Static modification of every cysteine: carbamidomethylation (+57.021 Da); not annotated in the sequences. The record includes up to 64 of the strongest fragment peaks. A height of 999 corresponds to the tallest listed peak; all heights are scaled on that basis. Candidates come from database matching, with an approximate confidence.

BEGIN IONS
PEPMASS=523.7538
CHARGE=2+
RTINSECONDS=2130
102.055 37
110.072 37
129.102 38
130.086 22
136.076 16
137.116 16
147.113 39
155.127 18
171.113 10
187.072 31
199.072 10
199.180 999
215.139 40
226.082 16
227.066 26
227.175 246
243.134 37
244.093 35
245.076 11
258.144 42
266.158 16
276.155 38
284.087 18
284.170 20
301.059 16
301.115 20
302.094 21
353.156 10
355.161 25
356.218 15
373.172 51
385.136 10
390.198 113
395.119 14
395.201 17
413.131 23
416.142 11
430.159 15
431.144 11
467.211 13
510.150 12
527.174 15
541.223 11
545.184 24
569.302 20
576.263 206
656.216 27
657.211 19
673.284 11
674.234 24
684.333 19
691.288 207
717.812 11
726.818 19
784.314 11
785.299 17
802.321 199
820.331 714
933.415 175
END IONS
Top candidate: IIEN[Deamidated]GENEK
Certainty: 99%
Next best: nothing close
PTMs: deamidation on N4
Chemical formula: C43H71N11O19
Calculated mass: 1045.4928 Da
Intensity explained: 86%
Protein's organism: Homo sapiens
Residues the ladder does not order: G5-E6
Peak identities: immonium E = 102.055, y1-H2O = 129.102, y1-NH3 = 130.086, y1 = 147.113, internal GE = 187.072, a2 = 199.180, internal IE-CO = 215.139, internal EN-H2O = 226.082, internal EN[Deamidated]-H2O = 227.066, b2 = 227.175, internal IE = 243.134, internal EN = 244.093, internal EN[Deamidated] = 245.076, y2-H2O = 258.144, y2 = 276.155, internal GEN = 301.115, b3 = 356.218, y3-NH3 = 373.172, y3 = 390.198, internal N[Deamidated]GEN = 416.142, internal GENE = 430.159, y8^2 = 467.211, y5 = 576.263, y6-H2O = 673.284, y6 = 691.288, y7-H2O = 802.321, y7 = 820.331, y8 = 933.415

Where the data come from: The sample comes from Homo sapiens. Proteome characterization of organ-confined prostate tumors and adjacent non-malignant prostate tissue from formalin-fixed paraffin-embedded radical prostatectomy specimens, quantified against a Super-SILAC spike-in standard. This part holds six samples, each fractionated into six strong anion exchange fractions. Sample details: material: prostate tissue, FFPE radical prostatectomy; method: Super-SILAC spike-in standard, Q Exactive; extract: whole cell protein extract, FASP digest, SAX fractionation. Proteins were cut into peptides with trypsin. The technique used to fragment the peptides was HCD.